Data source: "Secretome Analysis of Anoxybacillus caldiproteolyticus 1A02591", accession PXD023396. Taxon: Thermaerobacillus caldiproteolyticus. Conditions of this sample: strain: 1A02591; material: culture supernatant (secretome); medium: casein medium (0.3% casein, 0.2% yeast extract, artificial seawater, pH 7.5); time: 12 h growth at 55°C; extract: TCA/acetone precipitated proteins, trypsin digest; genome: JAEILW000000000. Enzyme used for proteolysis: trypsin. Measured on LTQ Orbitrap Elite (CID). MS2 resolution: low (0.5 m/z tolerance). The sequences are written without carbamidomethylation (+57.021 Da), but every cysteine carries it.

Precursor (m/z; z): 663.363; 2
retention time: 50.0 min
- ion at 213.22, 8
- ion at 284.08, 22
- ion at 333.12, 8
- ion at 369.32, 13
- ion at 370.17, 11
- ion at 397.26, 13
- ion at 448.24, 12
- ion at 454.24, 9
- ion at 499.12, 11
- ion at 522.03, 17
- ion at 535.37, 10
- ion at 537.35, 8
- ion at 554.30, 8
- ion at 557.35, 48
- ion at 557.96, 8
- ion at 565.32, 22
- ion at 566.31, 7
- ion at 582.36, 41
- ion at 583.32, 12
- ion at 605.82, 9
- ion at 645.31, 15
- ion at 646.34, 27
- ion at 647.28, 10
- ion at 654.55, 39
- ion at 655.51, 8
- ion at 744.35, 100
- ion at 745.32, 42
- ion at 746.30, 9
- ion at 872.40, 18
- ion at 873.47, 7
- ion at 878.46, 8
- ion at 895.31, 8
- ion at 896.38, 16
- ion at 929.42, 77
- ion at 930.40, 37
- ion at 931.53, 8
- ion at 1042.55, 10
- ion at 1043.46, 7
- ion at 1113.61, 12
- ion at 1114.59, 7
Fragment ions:
744.35,y7
929.42,y9
557.35,y11²⁺
745.32,y7 13C
582.36,b6
654.55,parent-H2O²⁺
930.40,y9 13C
284.08,b3
565.32,b6-NH3
872.40,y8
522.03,y10²⁺
369.32,a4
397.26,b4
1113.61,y11
583.32,b6 13C
448.24,y4
647.28,y6
1042.55,y10
454.24,b5
333.12,y3
213.22,b2
878.46,b9
1114.59,y11 13C
873.47,y8 13C
1043.46,y10 13C
566.31,b6-NH3 13C
Peptide call: LVAIGQPQADGTR
Estimated confidence: confident, 99%
Elemental formula: C56H96N18O19; Cleavages seen: 8 of 12; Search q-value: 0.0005; Protein: Pyruvate carboxylase (HNR31_000896, A0A7V9Z4Z8); Protein's organism: Thermaerobacillus caldiproteolyticus; Observed mass: 1324.711 Da; Order taken from the database: L1-V2, Q8-A9, G11-R13